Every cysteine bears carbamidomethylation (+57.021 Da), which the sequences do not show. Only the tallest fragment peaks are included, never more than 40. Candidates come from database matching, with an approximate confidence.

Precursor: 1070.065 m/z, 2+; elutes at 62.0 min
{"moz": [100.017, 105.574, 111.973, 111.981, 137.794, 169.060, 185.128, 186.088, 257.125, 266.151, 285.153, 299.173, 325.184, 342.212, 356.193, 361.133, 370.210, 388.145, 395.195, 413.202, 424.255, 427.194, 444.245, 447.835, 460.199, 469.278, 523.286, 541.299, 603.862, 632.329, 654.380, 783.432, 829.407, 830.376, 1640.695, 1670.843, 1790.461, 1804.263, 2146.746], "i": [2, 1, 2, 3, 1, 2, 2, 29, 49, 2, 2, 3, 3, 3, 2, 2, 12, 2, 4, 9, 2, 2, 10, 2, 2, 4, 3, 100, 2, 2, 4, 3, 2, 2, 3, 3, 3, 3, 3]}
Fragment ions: y4 at 444.25 | y5 +P at 541.30 | y6 +L at 654.38 | y7 +E at 783.43 | y16 at 1670.84 | b2 +AN at 186.09 | b3 +A at 257.13 | b4 +L at 370.21 | b5 +V at 469.28 | b9 at 829.41 | y5-18 at 523.29 | b2-17 at 169.06 | a4 at 342.21 | int(AL) at 185.13 | int(PPA) at 266.15 | int(NAL) at 299.17 | int(STGD) at 361.13 | int(PPAE) at 395.20
Candidate: ANALVSTGDVSDLIELPPAEK, probability 0.90
Modified residues: none
Theoretical neutral mass: 2138.1107 Da
Share of listed intensity explained: 81%
Bond coverage: 9 of 20
Measured neutral mass: 2138.115 Da

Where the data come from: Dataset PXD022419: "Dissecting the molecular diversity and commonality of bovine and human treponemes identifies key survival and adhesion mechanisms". The sample: organism: Treponema pedis; material: cell pellet. The proteins were cleaved with trypsin. Measurements were performed with Q Exactive as the instrument.